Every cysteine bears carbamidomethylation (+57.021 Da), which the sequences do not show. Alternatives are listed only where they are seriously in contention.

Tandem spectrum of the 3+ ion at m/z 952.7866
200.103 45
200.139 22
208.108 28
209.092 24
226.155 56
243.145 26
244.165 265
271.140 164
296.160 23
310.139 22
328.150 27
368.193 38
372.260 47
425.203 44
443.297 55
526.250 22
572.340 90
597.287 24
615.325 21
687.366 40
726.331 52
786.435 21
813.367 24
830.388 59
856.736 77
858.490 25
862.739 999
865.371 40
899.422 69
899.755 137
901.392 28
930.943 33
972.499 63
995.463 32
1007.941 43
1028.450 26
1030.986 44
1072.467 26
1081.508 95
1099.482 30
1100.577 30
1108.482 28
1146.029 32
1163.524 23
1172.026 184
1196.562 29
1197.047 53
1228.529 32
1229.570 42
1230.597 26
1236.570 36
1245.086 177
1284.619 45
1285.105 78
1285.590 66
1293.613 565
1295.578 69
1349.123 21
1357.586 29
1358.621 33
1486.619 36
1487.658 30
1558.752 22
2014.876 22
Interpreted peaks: y2 +PK (244.165), y3 +K (372.260), y4 +A (443.297), y5 +E (572.340), y6 +D (687.366), y7 +V (786.435), y9 +DA (972.499), y11(2+) +EK (615.325), y14 +AEE (1558.752), y17(2+) +SSQ (930.943), y18(2+) +E (995.463), y19(2+) +A (1030.986), y20(2+) +T (1081.508), y21(2+) +E (1146.029), y22(2+) +T (1196.562), y23(2+) +P (1245.086), y24(2+) +P (1293.613), y24(3+) (862.739), b3 +AAQ (271.140), b4 +P (368.193), y2-H2O (226.155), y23-NH3(2+) (1236.570), y25-NH3(2+) (1349.123), a3 (243.145), internal AQ (200.103), internal AK (200.139), internal PPT (296.160), internal PTE-H2O (310.139), internal PTE (328.150), internal PPTE (425.203), internal PPTET (526.250), internal PPTETA (597.287)
Assignment: AAQPPTETAESSQAEEEKDAVDEAKPK 99%
Modifications: none | Elemental formula: C118H190N32O50 | Error: +2.5 ppm | Matched intensity: 68% | Backbone bonds with an ion: 17 of 26 | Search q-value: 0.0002 | From protein: Neuromodulin (Gap43, P06837) | Protein positions: 182-208 | Protein's organism: Mus musculus | Order not shown by the fragments: A1-Q3, S11-Q13, A14-E16, E17-K18, D19-A20, P26-K27

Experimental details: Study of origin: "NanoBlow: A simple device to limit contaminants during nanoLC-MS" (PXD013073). Source species: Mus musculus. Conditions of this sample: material: brain tryptic digest; dose: 500 ng peptide injected. The peptides come from proteins digested with trypsin. Fragmentation was carried out by HCD, with Q Exactive as the instrument.